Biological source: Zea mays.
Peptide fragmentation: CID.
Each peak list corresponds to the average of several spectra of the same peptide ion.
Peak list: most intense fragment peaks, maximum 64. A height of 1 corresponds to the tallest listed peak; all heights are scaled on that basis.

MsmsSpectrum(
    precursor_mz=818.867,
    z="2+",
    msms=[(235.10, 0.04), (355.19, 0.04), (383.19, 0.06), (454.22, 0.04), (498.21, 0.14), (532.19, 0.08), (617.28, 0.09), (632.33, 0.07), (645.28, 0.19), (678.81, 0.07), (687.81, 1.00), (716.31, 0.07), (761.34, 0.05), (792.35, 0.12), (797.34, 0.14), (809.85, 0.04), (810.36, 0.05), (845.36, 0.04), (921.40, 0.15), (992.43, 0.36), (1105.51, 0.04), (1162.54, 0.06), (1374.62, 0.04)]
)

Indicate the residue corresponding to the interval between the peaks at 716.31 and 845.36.
The gap amounts to 129.05; the matching residue is glutamate (E) at residue mass 129.04.

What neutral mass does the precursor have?
M = (m/z − 1.00728) × 2 = 1635.719 Da.

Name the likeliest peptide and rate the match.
{"DFPDGIAEC[Carbamidomethyl]GTDALR": 0.99}

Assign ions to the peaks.
- 687.81: y13^2
- 992.43: y9
- 645.28: b6
- 921.40: y8
- 792.35: y7
- 617.28: a6
- 532.19: b5
- 632.33: y6
- 716.31: b7
- 678.81: y13-H2O^2
- 383.19: PDGI internal
- 1162.54: y11
- 761.34: y14^2
- 810.36: prec-H2O^2 M+1
- 235.10: a2
- 809.85: prec-H2O^2
- 454.22: PDGIA internal
- 845.36: b8
- 1374.62: y13
- 1105.51: y10

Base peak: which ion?
That peak, m/z 687.81, is y13^2: the last 13 residues (PDGIAECGTDALR), charge 2+.

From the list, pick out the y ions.
y6, y7, y8, y9, y10, y11, y13 and y14.

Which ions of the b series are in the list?
b5, b6, b7 and b8.